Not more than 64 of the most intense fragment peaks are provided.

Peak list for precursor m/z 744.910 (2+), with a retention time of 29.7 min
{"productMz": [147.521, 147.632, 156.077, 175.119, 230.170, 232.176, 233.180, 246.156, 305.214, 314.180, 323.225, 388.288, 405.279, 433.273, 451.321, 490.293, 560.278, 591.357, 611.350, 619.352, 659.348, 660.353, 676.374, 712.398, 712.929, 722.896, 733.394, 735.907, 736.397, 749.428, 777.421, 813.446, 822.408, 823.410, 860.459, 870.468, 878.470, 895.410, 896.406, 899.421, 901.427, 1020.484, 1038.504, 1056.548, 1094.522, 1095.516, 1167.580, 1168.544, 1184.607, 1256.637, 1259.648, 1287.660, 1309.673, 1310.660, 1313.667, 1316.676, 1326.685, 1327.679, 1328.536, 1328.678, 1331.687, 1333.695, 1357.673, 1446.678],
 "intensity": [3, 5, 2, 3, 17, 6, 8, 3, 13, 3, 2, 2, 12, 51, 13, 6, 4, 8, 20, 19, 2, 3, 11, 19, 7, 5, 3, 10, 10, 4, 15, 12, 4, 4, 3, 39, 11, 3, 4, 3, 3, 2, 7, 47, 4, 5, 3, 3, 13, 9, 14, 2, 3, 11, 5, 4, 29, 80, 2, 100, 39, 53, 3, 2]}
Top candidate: [+304.2071]-QWGTTC[+57.0215]K[+304.2071]
Confidence: 0.99
Could also be: none
Formula: C53[13C]14H107N13[15N]4O18S; Calculated mass: 1487.8052 Da; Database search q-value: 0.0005; Protein's organism: Mus musculus; Measured neutral mass: 1487.805 Da; Order taken from the database: none
Fragment ions: 305.21: whole tag, 405.28: a1, 433.27: b1, 451.32: y1, 591.36: a2, 611.35: y2, 619.35: b2, 659.35: b3-NH3, 676.37: b3, 712.40: y3, 735.91: precursor-H2O(2+), 736.40: precursor-NH3(2+), 749.43: a4, 777.42: b4, 813.45: y4, 860.46: b5-H2O, 870.47: y5, 878.47: b5, 1020.48: b6-H2O, 1038.50: b6, 1056.55: y6

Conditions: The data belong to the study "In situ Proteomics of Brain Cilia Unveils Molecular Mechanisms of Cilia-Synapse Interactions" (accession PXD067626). The origin of the sample is Mus musculus. Sample conditions: extract: streptavidin-enriched biotinylated proteins; fraction: fraction 9. The peptides come from proteins digested with trypsin. The method of fragmentation was HCD.